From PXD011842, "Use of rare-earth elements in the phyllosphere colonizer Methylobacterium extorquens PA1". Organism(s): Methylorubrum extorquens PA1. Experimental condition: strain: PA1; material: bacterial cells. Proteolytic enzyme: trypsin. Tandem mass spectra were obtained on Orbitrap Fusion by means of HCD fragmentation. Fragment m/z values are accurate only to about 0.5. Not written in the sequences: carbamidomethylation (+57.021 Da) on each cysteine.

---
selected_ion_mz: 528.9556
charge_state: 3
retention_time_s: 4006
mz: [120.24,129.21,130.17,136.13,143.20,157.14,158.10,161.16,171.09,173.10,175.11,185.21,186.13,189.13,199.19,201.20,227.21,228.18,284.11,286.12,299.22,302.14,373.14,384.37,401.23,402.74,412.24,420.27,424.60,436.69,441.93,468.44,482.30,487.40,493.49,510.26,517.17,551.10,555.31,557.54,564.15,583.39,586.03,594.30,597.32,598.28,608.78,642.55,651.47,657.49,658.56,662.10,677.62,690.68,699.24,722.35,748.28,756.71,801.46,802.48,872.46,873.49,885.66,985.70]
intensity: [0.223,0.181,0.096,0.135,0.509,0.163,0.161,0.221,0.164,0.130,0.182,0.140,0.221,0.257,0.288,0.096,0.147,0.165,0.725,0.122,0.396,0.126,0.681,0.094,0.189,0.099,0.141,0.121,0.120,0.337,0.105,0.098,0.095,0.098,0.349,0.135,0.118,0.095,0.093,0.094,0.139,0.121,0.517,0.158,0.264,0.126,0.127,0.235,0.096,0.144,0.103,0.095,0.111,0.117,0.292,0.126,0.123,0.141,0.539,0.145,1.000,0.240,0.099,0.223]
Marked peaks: 120.24 = imm. F, 157.14 = y1-H2O, 161.16 = a2, 171.09 = b2-H2O, 175.11 = y1, 189.13 = b2, 284.11 = b3-H2O, 299.22 = y5++, 302.14 = b3, 373.14 = y3, 401.23 = y7++, 436.69 = y8++, 493.49 = y9++, 510.26 = y4, 586.03 = y11++, 597.32 = y5, 598.28 = y5 13C, 642.55 = y12++, 699.24 = y13++, 801.46 = y7, 802.48 = y7 13C, 872.46 = y8, 873.49 = y8 13C
Suggested sequence: STLLNAIAGFSHPTR
Chance of being right: 0.99
Formula: C70H113N21O21
Theoretical neutral mass: 1583.8420 Da
Mass error: +1.9 ppm
Explained intensity: 57%
Residues whose order the peaks leave open: S1-T2, N5-A6, G9-F10, P13-T14